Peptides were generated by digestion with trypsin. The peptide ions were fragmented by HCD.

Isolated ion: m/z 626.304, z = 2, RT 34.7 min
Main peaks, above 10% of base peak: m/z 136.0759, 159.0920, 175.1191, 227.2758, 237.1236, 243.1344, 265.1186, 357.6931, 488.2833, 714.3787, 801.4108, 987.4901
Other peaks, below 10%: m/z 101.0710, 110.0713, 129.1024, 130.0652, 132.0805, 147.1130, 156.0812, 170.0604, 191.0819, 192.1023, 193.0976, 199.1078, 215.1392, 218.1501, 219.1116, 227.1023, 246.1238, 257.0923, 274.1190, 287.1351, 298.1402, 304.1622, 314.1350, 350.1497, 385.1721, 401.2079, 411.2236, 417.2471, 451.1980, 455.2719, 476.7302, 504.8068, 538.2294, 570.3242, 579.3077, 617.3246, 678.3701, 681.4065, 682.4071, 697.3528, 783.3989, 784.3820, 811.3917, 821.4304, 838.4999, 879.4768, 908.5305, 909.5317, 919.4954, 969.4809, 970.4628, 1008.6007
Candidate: TYWSPEAIER, high, 99%
Modifications: none | Elemental formula: C57H82N14O18 | Bonds covered: 8 of 9 | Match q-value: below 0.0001
Peak assignments:
  136.08 imm. Y
  159.09 imm. W
  175.12 y1+
  199.11 int. PE-CO
  215.14 int. IE-CO
  227.10 int. PE
  237.12 a2+
  243.13 int. IE
  246.12 int. WS-CO
  265.12 b2+
  274.12 int. WS
  287.14 y2-NH3+
  298.14 int. PEA
  304.16 y2+
  314.14 int. SPE
  350.15 int. YW
  357.69 y6++
  385.17 int. SPEA
  401.21 y7++
  411.22 int. PEAI
  417.25 y3+
  451.20 b3+
  488.28 y4+
  538.23 b4+
  617.32 y5+
  697.35 y6-NH3+
  714.38 y6+
  783.40 y7-H2O+
  784.38 y7-NH3+
  801.41 y7+
  969.48 y8-H2O+
  970.46 y8-NH3+
  987.49 y8+